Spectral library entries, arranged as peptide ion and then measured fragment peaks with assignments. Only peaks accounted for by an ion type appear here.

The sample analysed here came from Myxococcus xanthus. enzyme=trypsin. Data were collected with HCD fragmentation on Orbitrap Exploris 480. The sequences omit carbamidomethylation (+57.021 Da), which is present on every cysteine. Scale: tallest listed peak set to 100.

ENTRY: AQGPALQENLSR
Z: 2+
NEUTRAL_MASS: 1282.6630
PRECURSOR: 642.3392
<257.125, 13> = b3
<262.151, 9> = y2
<337.152, 8> = b4-NH3
<375.236, 5> = y3
<489.276, 8> = y4
<514.280, 36> = y9++
<534.279, 4> = y10-NH3++
<542.793, 41> = y10++
<597.822, 7> = y11-H2O++
<618.323, 30> = y5
<633.827, 18> = parent-NH3++
<746.379, 66> = y6
<859.463, 39> = y7
<930.503, 21> = y8
<1027.551, 30> = y9
<1084.578, 100> = y10
Confidence in the match: firm, 99%

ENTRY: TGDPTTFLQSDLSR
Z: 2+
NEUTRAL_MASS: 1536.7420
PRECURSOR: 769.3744
<261.159, 6> = internal FL
<262.152, 10> = y2
<274.103, 41> = b3
<282.144, 17> = internal PTT-H2O
<300.154, 9> = internal PTT
<371.158, 5> = b4
<375.236, 17> = y3
<447.224, 7> = internal PTTF
<454.191, 9> = b5-H2O
<472.202, 9> = b5
<490.265, 9> = y4
<555.242, 11> = b6-H2O
<573.250, 11> = b6
<575.292, 6> = y10-H2O++
<577.294, 43> = y5
<623.826, 11> = y11-H2O++
<624.327, 13> = y11-H2O++ isotope
<632.830, 100> = y11++
<690.343, 7> = y12++
<702.308, 10> = b7-H2O
<705.352, 67> = y6
<720.316, 16> = b7
<760.375, 13> = parent-H2O++
<818.435, 82> = y7
<833.407, 9> = b8
<961.465, 7> = b9
<965.505, 79> = y8
<1066.554, 66> = y9
<1167.602, 36> = y10
<1264.651, 40> = y11
Confidence in the match: firm, 99%